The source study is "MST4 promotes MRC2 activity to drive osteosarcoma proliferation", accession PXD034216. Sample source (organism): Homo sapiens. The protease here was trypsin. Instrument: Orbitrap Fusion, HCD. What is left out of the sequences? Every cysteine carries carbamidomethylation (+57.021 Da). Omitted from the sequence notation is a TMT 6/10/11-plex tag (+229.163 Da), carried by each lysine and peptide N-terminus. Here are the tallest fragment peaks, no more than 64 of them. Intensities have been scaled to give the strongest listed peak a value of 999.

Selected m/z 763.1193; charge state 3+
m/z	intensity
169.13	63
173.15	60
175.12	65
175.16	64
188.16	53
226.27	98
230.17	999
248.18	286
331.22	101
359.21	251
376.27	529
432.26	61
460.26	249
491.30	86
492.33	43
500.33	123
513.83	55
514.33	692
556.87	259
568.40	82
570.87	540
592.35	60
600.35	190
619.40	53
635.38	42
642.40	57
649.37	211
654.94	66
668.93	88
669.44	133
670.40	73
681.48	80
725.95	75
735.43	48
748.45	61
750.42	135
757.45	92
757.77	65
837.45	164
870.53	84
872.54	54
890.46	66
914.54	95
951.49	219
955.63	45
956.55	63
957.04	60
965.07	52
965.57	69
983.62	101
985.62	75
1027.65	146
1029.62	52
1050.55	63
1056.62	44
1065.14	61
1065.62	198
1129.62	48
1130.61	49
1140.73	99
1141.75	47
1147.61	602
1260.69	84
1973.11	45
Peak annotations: 230.17 cleaved tag | 514.33 b5++ | 1147.61 y9 | 570.87 b6++ | 376.27 y1 | 359.21 b1 | 460.26 b2 | 951.49 y7 | 649.37 y4 | 837.45 y6 | 1027.65 b5 | 750.42 y5 | 331.22 a1 | 1140.73 b6 | 914.54 y13++ | 757.45 parent-NH3+++ | 668.93 b8++ | 491.30 y2 | 1260.69 y10 | 568.40 PIK internal | 681.48 PIKI internal | 725.95 b9++ | 670.40 b4 | 965.57 y14++ isotope | 1050.55 y8 | 956.55 b14++ | 432.26 a2 | 592.35 y3 | 642.40 a4 | 619.40 b7++ | 965.07 y14++ | 1129.62 y9-H2O
Rank 1: ETPIKIPVNSTGTDK, probability 0.99
PTMs: only the fixed ones
Bond coverage: 13 of 14